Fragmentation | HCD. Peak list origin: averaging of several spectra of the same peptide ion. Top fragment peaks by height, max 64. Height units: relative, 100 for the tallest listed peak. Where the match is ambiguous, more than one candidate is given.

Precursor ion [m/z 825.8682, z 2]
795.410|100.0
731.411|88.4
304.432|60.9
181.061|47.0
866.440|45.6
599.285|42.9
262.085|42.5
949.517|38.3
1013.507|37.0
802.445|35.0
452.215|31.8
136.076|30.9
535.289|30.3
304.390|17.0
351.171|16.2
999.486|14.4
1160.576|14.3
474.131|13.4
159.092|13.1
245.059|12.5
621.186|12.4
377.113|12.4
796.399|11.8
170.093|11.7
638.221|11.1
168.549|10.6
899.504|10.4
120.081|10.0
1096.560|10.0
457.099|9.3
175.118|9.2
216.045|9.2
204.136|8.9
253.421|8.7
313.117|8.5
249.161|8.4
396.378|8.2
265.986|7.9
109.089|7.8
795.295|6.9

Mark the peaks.
- Imm-F, 120.081
- y2, 204.136
- b2-NH3, 245.059
- b2, 262.085
- b3-CH4SO, 313.117
- y3, 351.171
- b3, 377.113
- y4, 452.215
- b4-NH3, 474.131
- y5-CH4SO, 535.289
- y5, 599.285
- b5-NH3, 621.186
- b5, 638.221
- y7-CH4SO, 731.411
- y7, 795.410
- y8-CH4SO, 802.445
- y8, 866.440
- y9-CH4SO, 949.517
- y9, 1013.507
- y10, 1160.576

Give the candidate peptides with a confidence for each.
NM(ox)DNFFAPVFTM(ox)GK (secure)

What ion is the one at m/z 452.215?
The peak at m/z 452.215 comes from y4, that is, the last 4 residues (TMGK), charge 1+.

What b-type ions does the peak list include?
b2, b3 and b5.

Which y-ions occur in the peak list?
y2, y3, y4, y5, y7, y8, y9 and y10.